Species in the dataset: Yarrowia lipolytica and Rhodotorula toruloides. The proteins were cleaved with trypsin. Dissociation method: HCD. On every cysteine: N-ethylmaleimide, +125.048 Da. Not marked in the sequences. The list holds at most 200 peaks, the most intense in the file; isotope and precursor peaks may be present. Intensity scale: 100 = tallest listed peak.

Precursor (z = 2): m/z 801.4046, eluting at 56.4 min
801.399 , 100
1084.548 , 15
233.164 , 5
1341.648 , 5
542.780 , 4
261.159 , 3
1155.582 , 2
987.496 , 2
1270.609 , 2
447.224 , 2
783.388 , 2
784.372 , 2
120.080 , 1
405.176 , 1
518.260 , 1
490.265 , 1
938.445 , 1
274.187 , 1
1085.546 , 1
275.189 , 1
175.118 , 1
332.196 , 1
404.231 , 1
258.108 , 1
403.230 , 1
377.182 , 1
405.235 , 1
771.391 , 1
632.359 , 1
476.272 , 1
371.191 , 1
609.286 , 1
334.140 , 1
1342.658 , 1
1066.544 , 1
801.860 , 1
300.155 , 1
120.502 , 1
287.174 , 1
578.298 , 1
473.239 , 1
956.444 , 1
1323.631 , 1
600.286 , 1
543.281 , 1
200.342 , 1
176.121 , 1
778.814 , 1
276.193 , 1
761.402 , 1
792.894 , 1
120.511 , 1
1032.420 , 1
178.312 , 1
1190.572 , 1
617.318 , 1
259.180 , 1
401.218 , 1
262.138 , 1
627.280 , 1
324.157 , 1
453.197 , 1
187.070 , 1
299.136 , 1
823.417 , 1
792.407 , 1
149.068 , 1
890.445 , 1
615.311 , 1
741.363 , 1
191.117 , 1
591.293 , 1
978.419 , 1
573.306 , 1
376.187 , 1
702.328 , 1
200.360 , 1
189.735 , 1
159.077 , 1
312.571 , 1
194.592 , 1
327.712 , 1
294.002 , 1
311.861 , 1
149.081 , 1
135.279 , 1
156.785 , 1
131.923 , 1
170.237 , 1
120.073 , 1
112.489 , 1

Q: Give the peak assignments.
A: 120.080 is imm(F), 159.077 is internal-AD-CO, 187.070 is internal-AD, 233.164 is a2, 258.108 is internal-ADA, 261.159 is b2, 262.138 is y2, 300.155 is internal-IAD, 324.157 is internal-PPE, 332.196 is b3, 371.191 is internal-IADA, 447.224 is b4, 453.197 is internal-PPEE, 476.272 is y4, 490.265 is a5, 518.260 is b5, 542.780 is y10^2, 543.281 is y10^2+i, 578.298 is y11^2, 609.286 is internal-PPEEGV, 615.311 is b6, 632.359 is y6, 761.402 is y7, 792.894 is parent-NH3^2, 801.399 is parent^2, 890.445 is y8, 987.496 is y9, 1066.544 is y10-H2O, 1084.548 is y10, 1085.546 is y10+i, 1155.582 is y11, 1270.609 is y12, 1323.631 is y13-H2O, 1341.648 is y13, 1342.658 is y13+i

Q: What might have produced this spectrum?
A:
* FIADAPPEEGVTLDK, 99%

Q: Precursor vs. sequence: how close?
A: Theory gives m/z 801.4065; the error is then -2.4 ppm.

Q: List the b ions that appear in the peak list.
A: b2, b3, b4, b5 and b6.